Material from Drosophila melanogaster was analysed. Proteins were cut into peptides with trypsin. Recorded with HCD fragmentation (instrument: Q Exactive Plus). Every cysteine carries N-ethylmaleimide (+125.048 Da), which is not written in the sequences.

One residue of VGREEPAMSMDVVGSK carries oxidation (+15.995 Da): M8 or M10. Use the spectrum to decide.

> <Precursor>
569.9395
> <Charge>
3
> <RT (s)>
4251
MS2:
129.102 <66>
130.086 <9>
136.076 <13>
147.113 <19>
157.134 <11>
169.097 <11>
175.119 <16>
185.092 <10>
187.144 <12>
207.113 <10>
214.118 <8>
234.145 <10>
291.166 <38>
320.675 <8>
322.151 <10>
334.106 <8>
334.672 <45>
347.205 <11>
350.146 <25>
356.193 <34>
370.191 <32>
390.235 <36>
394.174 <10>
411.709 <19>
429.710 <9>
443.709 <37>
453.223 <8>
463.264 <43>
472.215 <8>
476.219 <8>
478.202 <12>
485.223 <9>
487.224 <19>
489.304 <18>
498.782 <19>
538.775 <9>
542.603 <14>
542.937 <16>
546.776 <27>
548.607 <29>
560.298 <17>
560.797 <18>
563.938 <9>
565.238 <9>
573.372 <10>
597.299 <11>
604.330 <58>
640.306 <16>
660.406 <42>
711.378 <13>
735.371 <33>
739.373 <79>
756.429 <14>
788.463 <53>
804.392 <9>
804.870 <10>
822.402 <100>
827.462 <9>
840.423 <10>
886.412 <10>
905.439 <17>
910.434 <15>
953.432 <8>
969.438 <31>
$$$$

M8 bears the modification, and the peptide is VGREEPAM[Oxidation]SMDVVGSK. Ion evidence (b8²⁺ at 443.709, y7 at 735.371 and y8 at 822.402) fits M8, not M10.

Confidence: secure, 99%
Fragment ions: 129.10 [a2], 130.09 [y1-NH3], 147.11 [y1], 169.10 [internal PA], 234.15 [y2], 291.17 [y3], 334.11 [internal SMD], 334.67 [b6²⁺], 370.19 [b7²⁺], 390.24 [y4], 411.71 [y8²⁺], 443.71 [b8²⁺], 453.22 [y9-CH4SO²⁺], 472.22 [internal GREE], 476.22 [y9-H2O²⁺], 485.22 [y9²⁺], 487.22 [b9²⁺], 489.30 [y5], 548.61 [precursor-CH4SO³⁺], 563.94 [precursor-H2O³⁺], 604.33 [y6], 711.38 [a7], 735.37 [y7], 739.37 [b7], 804.39 [y8-H2O], 804.87 [y15²⁺], 822.40 [y8], 886.41 [b8], 905.44 [y9-CH4SO], 969.44 [y9]